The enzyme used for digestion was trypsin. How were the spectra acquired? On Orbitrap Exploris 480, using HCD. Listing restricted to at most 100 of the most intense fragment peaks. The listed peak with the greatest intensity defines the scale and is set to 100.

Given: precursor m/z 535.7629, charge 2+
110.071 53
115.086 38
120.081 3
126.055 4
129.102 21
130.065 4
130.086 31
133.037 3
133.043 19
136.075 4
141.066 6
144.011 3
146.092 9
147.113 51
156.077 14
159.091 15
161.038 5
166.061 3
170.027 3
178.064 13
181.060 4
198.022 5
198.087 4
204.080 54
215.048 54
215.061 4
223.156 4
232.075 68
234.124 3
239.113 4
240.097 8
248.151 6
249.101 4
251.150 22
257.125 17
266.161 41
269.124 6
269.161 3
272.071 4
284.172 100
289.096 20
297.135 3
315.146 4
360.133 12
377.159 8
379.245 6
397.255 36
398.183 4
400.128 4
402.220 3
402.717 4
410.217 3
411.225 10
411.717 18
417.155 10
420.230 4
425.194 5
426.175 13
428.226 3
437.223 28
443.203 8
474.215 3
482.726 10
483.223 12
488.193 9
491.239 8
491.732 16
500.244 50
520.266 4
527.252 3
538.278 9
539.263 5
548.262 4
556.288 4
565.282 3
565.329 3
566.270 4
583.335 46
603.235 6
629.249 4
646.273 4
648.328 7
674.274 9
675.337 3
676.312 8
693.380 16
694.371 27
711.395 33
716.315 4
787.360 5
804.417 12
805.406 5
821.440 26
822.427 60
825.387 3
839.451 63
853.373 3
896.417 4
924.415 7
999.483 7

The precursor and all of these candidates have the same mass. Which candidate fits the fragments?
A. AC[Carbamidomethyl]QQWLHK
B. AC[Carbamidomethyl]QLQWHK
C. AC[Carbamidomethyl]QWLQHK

A. Matched b and y ion counts: 15 for A, 11 for B and 11 for C.

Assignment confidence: 0.99
Fragment assignments: 147.113 = y(1), 284.172 = y(2), 397.255 = y(3), 583.335 = y(4), 711.395 = y(5), 839.451 = y(6), 420.230 = y(6)++, 999.483 = y(7), 500.244 = y(7)++, 232.075 = b(2), 360.133 = b(3), 488.193 = b(4), 674.274 = b(5), 787.360 = b(6), 924.415 = b(7), 129.102 = y(1)-H2O, 130.086 = y(1)-NH3, 266.161 = y(2)-H2O, 379.245 = y(3)-H2O, 565.329 = y(4)-H2O, 694.371 = y(5)-NH3, 822.427 = y(6)-NH3, 411.717 = y(6)-NH3++, 491.732 = y(7)-NH3++, 204.080 = a(2), 646.273 = a(5), 896.417 = a(7), 527.252 = precursor-NH3++, 223.156 = int(LH-CO), 251.150 = int(LH), 257.125 = int(QQ), 289.096 = int(C[Carbamidomethyl]Q), 315.146 = int(QW), 417.155 = int(C[Carbamidomethyl]QQ), 428.226 = int(QWL), 443.203 = int(QQW), 556.288 = int(QQWL), 603.235 = int(C[Carbamidomethyl]QQW), 110.071 = immonium H, 133.043 = immonium C(cam), 159.091 = immonium W